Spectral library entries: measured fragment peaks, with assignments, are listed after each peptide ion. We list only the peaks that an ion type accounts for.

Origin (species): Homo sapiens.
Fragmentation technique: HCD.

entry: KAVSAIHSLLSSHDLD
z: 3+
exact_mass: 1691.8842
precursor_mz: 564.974
masses: [110.0732, 143.1201, 171.1148, 173.1308, 183.1154, 200.1419, 201.1264, 225.1011, 229.1212, 240.1364, 247.1326, 253.0965, 258.1480, 282.1855, 299.2111, 329.1863, 340.1316, 345.7043, 354.2205, 388.7295, 397.7337, 409.2236, 427.1626, 457.2823, 499.2212, 542.3745, 553.3422, 570.3696, 586.2540, 673.2877, 697.8571, 707.4277, 723.8976, 786.3703, 899.4623, 968.4764, 986.4899, 1123.5504]
heights: [100, 9, 6, 7, 13, 10, 24, 9, 10, 6, 11, 16, 6, 6, 8, 7, 11, 7, 12, 7, 17, 6, 14, 10, 11, 6, 8, 40, 9, 26, 6, 7, 7, 25, 15, 6, 28, 12]
ion: ["Imm-H", "int. AV-CO", "int. AV", "int. SL-CO", "b(2)-NH3", "b(2)", "int. SL", "int. HS", "y(2)-H2O", "int. AVS-H2O", "y(2)", "int. HD", "int. AVS", "b(3)-NH3", "b(3)", "int. AVSA", "int. SHD", "b(7)-NH3^2", "b(7)^2", "b(8)-H2O^2", "b(8)^2", "int. SAIH", "int. SSHD", "b(5)", "y(4)", "a(6)", "b(6)-NH3", "b(6)", "y(5)", "y(6)", "y(13)^2", "b(7)", "b(14)^2", "y(7)", "y(8)", "y(9)-H2O", "y(9)", "y(10)"]
Confidence: confident, 99%

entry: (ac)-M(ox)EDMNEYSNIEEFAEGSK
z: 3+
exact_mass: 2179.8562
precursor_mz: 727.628
masses: [102.0556, 104.0535, 120.0812, 129.1026, 130.0860, 136.0758, 147.1128, 162.0585, 190.0533, 200.1394, 201.0865, 202.0822, 215.1393, 226.0824, 228.1347, 234.1465, 243.1338, 244.0928, 245.0765, 246.0920, 246.1276, 255.0975, 259.0909, 291.1666, 375.1337, 402.1991, 407.1568, 420.2092, 434.1231, 490.1597, 491.2461, 565.1616, 638.3145, 744.2495, 749.3483, 767.3580, 790.2394, 808.2491, 878.3922, 896.4005, 1009.4866, 1123.5251, 1193.5426, 1210.5594, 1373.6245]
heights: [5, 4, 16, 7, 3, 40, 6, 11, 100, 5, 3, 6, 3, 2, 3, 4, 3, 9, 5, 3, 4, 4, 3, 20, 4, 4, 4, 12, 15, 5, 16, 6, 17, 5, 4, 22, 4, 22, 7, 49, 10, 8, 4, 14, 6]
ion: ["Imm-E", "Imm-M", "Imm-F", "y(1)-H2O", "y(1)-NH3", "Imm-Y", "y(1)", "a(1)", "b(1)", "int. NI-CO", "int. AE", "int. SN", "int. IE-CO", "int. NE-H2O", "int. NI", "y(2)", "int. IE", "int. NE", "int. ED", "int. MN", "y(5)^2", "b(2)-CH4SO", "int. EE", "y(3)", "int. MNE", "y(4)-H2O", "int. NEY", "y(4)", "b(3)", "int. EDMN", "y(5)", "b(4)", "y(6)", "b(6)-CH4SO", "y(7)-H2O", "y(7)", "b(6)-H2O", "b(6)", "y(8)-H2O", "y(8)", "y(9)", "y(10)", "y(11)-NH3", "y(11)", "y(12)"]
Confidence: confident, 99%

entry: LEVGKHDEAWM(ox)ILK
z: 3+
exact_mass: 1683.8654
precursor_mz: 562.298
masses: [110.0723, 129.1032, 130.0872, 147.1136, 159.0925, 186.1249, 215.1404, 242.1876, 243.1355, 253.0957, 260.1985, 285.1934, 373.2833, 382.1387, 456.3210, 520.3209, 547.7880, 579.7858, 640.3489, 642.4003, 672.3461, 689.8811, 706.4042, 721.8788, 754.4017, 777.4267, 786.4048, 842.4816, 906.4832, 957.5101, 1021.5074, 1094.5626, 1158.5610]
heights: [9, 49, 16, 19, 12, 25, 100, 6, 57, 11, 21, 6, 9, 4, 10, 8, 18, 14, 7, 8, 11, 22, 9, 22, 5, 11, 6, 10, 7, 17, 17, 21, 14]
ion: ["Imm-H", "y(1)-H2O", "y(1)-NH3", "y(1)", "Imm-W", "int. GK", "a(2)", "y(2)-H2O", "b(2)", "int. HD", "y(2)", "int. VGK", "y(3)", "int. HDE", "y(4)-CH4SO", "y(4)", "y(9)-CH4SO^2", "y(9)^2", "y(11)-CH4SO^2", "y(5)-CH4SO", "y(11)^2", "y(12)-CH4SO^2", "y(5)", "y(12)^2", "y(13)-CH4SO^2", "y(6)", "y(13)^2", "y(7)-CH4SO", "y(7)", "y(8)-CH4SO", "y(8)", "y(9)-CH4SO", "y(9)"]
Confidence: confident, 99%

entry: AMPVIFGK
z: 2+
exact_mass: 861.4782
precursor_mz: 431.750
masses: [120.0824, 129.1041, 130.0880, 147.1149, 169.1358, 175.0922, 185.1670, 186.1254, 197.1311, 203.0877, 204.1369, 213.1625, 233.1671, 261.1627, 310.2163, 330.7119, 351.2075, 457.2856, 464.2928, 563.3624, 660.4166]
heights: [10, 23, 7, 11, 60, 78, 3, 6, 58, 16, 27, 2, 5, 3, 26, 37, 59, 9, 67, 29, 100]
ion: ["Imm-F", "y(1)-H2O", "y(1)-NH3", "y(1)", "int. PV-CO", "a(2)", "int. VI-CO", "y(2)-H2O", "int. PV", "b(2)", "y(2)", "int. VI", "int. IF-CO", "int. IF", "int. PVI", "y(6)^2", "y(3)", "int. PVIF", "y(4)", "y(5)", "y(6)"]
Confidence: confident, 99%

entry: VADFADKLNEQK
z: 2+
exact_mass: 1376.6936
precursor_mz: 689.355
masses: [120.0807, 129.1022, 130.0862, 143.1179, 147.1128, 171.1128, 235.1076, 244.1290, 257.1604, 258.1446, 263.1026, 275.1710, 286.1396, 334.1399, 357.1779, 386.2035, 387.1866, 404.2140, 405.1765, 405.2133, 433.2079, 449.1655, 518.2562, 604.3021, 631.3408, 742.4056, 759.4360, 857.4365, 874.4626, 928.4730, 945.4999, 1092.5670, 1207.5953, 1278.6356]
heights: [53, 51, 25, 90, 37, 59, 46, 16, 21, 34, 27, 21, 100, 39, 12, 11, 25, 8, 15, 20, 12, 12, 39, 13, 36, 10, 33, 13, 47, 10, 62, 24, 33, 10]
ion: ["Imm-F", "y(1)-H2O", "y(1)-NH3", "a(2)", "y(1)", "b(2)", "int. DF-CO", "int. DK", "y(2)-H2O", "a(3)", "int. DF", "y(2)", "b(3)", "int. ADF", "int. LNE", "y(3)-H2O", "y(3)-NH3", "y(3)", "int. ADFA", "a(4)", "b(4)", "int. DFAD", "y(4)", "y(10)^2", "y(5)", "y(6)-NH3", "y(6)", "y(7)-NH3", "y(7)", "y(8)-NH3", "y(8)", "y(9)", "y(10)", "y(11)"]
Confidence: confident, 99%